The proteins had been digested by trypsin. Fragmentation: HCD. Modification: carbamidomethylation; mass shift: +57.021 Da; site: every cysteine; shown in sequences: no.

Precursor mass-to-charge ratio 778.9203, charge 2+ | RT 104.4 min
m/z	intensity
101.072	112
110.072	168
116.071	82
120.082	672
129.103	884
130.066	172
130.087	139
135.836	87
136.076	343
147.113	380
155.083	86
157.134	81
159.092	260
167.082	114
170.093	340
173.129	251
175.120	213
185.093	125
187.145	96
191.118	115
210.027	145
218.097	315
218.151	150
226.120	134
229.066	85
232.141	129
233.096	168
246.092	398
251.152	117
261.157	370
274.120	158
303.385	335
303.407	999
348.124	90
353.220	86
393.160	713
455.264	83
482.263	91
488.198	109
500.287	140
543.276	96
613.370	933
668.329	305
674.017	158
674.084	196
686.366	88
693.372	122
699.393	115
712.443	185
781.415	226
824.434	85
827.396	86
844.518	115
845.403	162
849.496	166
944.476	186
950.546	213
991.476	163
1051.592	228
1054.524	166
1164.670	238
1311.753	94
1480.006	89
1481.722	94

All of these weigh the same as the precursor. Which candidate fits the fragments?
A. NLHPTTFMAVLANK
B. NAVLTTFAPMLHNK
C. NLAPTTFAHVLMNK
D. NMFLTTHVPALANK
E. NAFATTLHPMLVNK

D = NMFLTTHVPALANK. Matches (b and y ions) = 2 for A, 3 for B, 2 for C, 13 for D and 3 for E.

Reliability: 99%
Peak annotations:
110.072  H immonium
120.082  F immonium
129.103  y1-H2O
130.087  y1-NH3
147.113  y1
218.097  a2
229.066  b2-NH3
246.092  b2
261.157  y2
353.220  int. PALA
393.160  b3
613.370  y6
712.443  y7
827.396  b7-H2O
845.403  b7
849.496  y8
944.476  b8
950.546  y9
1051.592  y10
1164.670  y11
1311.753  y12